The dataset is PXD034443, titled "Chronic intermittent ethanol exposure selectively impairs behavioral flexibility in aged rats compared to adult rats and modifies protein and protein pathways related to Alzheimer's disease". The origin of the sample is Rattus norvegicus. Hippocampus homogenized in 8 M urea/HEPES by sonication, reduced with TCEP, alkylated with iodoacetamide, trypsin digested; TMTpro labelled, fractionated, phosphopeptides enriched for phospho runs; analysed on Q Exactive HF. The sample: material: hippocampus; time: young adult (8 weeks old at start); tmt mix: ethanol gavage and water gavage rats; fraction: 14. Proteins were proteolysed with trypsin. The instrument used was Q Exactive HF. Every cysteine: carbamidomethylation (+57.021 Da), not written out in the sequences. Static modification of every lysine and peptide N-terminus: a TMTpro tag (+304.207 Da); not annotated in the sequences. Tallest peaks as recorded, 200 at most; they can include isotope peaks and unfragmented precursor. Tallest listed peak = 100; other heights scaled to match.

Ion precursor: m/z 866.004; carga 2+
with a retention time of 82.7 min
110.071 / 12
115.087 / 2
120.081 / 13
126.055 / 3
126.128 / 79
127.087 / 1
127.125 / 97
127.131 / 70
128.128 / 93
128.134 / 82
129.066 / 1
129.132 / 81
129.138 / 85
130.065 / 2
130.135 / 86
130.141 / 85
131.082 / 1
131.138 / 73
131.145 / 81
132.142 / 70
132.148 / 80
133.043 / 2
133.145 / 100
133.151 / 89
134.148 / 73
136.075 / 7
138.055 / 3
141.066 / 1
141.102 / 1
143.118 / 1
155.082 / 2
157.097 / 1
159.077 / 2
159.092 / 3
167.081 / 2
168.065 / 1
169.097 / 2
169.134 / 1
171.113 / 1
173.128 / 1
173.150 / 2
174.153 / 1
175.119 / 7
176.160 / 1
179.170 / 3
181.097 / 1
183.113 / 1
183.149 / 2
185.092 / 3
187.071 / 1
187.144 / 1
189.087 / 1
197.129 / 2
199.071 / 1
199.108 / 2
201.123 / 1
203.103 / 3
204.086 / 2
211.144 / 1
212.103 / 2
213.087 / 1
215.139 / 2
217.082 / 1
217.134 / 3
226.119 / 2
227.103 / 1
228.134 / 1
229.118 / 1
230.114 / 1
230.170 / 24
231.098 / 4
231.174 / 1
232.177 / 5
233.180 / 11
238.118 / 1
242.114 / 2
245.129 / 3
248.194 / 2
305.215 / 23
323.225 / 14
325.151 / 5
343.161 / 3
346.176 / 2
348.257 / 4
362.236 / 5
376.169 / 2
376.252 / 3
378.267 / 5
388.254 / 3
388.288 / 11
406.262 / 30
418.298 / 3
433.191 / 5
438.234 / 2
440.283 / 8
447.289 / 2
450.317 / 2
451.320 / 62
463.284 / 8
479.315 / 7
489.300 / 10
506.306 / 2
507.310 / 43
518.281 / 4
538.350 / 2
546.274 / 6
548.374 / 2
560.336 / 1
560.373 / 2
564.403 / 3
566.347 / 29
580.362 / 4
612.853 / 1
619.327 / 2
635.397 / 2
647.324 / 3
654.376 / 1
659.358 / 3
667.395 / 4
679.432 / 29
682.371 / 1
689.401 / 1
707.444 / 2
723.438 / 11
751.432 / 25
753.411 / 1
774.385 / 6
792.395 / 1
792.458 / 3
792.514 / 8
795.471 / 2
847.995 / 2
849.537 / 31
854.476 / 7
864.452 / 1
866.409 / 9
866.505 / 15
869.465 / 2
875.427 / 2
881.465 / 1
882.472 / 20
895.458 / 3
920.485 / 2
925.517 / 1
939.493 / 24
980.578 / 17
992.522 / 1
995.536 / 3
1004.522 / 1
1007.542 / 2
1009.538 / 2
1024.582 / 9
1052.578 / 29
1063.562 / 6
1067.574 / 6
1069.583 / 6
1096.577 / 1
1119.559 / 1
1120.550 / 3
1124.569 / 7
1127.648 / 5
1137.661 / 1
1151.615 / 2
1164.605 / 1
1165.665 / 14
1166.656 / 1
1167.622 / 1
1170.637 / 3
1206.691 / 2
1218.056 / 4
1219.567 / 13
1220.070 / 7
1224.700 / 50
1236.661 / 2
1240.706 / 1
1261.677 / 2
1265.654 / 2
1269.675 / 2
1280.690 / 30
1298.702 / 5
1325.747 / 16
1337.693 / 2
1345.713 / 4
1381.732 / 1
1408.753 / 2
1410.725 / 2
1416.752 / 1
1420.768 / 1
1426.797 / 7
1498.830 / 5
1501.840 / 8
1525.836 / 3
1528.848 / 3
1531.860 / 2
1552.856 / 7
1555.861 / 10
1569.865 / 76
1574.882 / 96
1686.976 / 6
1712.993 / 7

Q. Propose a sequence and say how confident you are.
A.
- TTPFMGIIDK, 0.99

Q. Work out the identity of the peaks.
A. 451.320 = y1 +K; 566.347 = y2 +D; 679.432 = y3 +I; 792.514 = y4 +I; 849.537 = y5 +G; 980.578 = y6 +M; 1127.648 = y7 +F; 1224.700 = y8 +P; 612.853 = y8++; 1325.747 = y9 +T; 406.262 = b1 +T; 507.310 = b2 +T; 751.432 = b4 +PF; 882.472 = b5 +M; 939.493 = b6 +G; 1052.578 = b7 +I; 1165.665 = b8 +I; 1280.690 = b9 +D; 1206.691 = y8-H2O; 654.376 = y9-H2O++; 489.300 = b2-H2O; 378.267 = a1; 479.315 = a2; 723.438 = a4; 854.476 = a5; 1024.582 = a7; 1137.661 = a8; 143.118 = int. GI-CO; 171.113 = int. GI; 181.097 = int. TP-H2O; 199.108 = int. TP; 201.123 = int. ID-CO; 217.134 = int. PF-CO; 229.118 = int. ID; 245.129 = int. PF; 346.176 = int. TPF; 376.169 = int. PFM; 433.191 = int. PFMG; 546.274 = int. PFMGI; 659.358 = int. PFMGII; 120.081 = immonium F; 305.215 = tag ion; 126.128 = tag reporter; 127.125 = tag reporter; 127.131 = tag reporter; 128.128 = tag reporter; 128.134 = tag reporter; 129.132 = tag reporter; 129.138 = tag reporter; 130.135 = tag reporter; 130.141 = tag reporter; 131.138 = tag reporter; 131.145 = tag reporter; 132.142 = tag reporter; 132.148 = tag reporter; 133.145 = tag reporter; 133.151 = tag reporter; 134.148 = tag reporter

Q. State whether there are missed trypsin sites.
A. None present.

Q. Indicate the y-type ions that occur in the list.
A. y1, y2, y3, y4, y5, y6, y7, y8 and y9.